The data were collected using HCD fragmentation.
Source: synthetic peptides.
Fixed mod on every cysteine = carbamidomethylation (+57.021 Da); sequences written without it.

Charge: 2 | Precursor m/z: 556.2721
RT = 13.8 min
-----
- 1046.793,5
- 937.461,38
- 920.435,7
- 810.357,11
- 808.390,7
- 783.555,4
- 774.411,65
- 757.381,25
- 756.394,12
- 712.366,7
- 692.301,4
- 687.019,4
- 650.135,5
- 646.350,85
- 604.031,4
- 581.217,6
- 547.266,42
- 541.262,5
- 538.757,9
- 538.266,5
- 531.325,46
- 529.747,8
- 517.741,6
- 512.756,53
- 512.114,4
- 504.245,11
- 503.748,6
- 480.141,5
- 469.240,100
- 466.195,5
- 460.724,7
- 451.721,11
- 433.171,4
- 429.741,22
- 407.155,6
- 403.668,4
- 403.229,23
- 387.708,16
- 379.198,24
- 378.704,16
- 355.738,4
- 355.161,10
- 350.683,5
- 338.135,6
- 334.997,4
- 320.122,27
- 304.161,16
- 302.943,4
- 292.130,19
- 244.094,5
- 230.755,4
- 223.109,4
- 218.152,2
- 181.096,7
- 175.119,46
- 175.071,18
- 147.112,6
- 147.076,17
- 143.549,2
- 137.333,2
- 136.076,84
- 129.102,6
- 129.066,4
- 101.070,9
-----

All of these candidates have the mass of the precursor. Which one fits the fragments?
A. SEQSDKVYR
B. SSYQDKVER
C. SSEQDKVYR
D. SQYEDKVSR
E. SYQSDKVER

Answer: B

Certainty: confident
Explained peaks: Q immonium at 101.070, Y immonium at 136.076, a2 at 147.076, b2 at 175.071, y1 at 175.119, internal QD at 244.094, internal YQ at 292.130, y2 at 304.161, b3-H2O at 320.122, b3 at 338.135, b6²⁺ at 355.161, y6-H2O²⁺ at 378.704, y6-NH3²⁺ at 379.198, y6²⁺ at 387.708, y3 at 403.229, internal YQD at 407.155, y7-NH3²⁺ at 460.724, b4 at 466.195, y7²⁺ at 469.240, y8-H2O²⁺ at 503.748, y8-NH3²⁺ at 504.245, y8²⁺ at 512.756, y4 at 531.325, parent-H2O²⁺ at 547.266, b5 at 581.217, y5 at 646.350, y6-H2O at 756.394, y6-NH3 at 757.381, y6 at 774.411, b7 at 808.390